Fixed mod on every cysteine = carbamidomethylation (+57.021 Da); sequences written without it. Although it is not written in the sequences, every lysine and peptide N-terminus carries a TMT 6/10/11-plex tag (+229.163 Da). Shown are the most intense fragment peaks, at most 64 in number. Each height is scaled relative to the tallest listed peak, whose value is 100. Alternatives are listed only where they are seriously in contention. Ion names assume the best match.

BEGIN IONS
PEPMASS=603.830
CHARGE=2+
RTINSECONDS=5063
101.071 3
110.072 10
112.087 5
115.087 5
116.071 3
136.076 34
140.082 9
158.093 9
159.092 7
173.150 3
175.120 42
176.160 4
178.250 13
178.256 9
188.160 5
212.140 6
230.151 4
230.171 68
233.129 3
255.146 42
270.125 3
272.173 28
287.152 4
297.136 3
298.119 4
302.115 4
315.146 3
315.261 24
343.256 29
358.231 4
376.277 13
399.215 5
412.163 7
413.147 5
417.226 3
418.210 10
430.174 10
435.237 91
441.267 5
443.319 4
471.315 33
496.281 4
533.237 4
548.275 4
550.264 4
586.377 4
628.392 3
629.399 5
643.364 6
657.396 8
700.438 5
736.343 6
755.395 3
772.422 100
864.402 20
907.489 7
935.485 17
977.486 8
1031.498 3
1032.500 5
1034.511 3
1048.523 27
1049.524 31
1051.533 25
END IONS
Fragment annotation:
175.120  y1 +R
272.173  y2 +P
435.237  y3 +Y
550.264  y4 +D
736.343  y5 +W
864.402  y6 +Q
343.256  b1 +I
471.315  b2 +Q
657.396  b3 +W
772.422  b4 +D
935.485  b5 +Y
158.093  y1-17
255.146  y2-17
417.226  y3-18
418.210  y3-17
533.237  y4-17
755.395  b4-17
315.261  a1
443.319  a2
629.399  a3
907.489  a5
287.152  internal QW-28
302.115  internal WD
315.146  internal QW
430.174  internal QWD
101.071  imm. Q
112.087  imm. R-17
136.076  imm. Y
159.092  imm. W
230.171  whole tag
Ranked matches:
1. IQWDYPR	confident
Mods: only the fixed ones; Formula: C54[13C]4H84N13[15N]O14; Monoisotopic mass: 1205.6396 Da; Share of listed intensity explained: 71%; Cleavages seen: 6 of 6; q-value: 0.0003; Protein match: Ferredoxin-like protein (Dhaf_2773, B8FX78); Residues: 76-82; Protein's organism: Desulfitobacterium hafniense

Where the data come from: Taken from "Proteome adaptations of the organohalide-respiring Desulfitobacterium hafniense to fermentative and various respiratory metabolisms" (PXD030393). In terms of species, the sample is from Desulfitobacterium hafniense DCB-2. Conditions of this sample: strain: DCB-2; material: cells; extract: OFF-Gel peptide fraction; fraction: 04. Peptides were produced with trypsin as the protease. Measured on Orbitrap Fusion Lumos (HCD).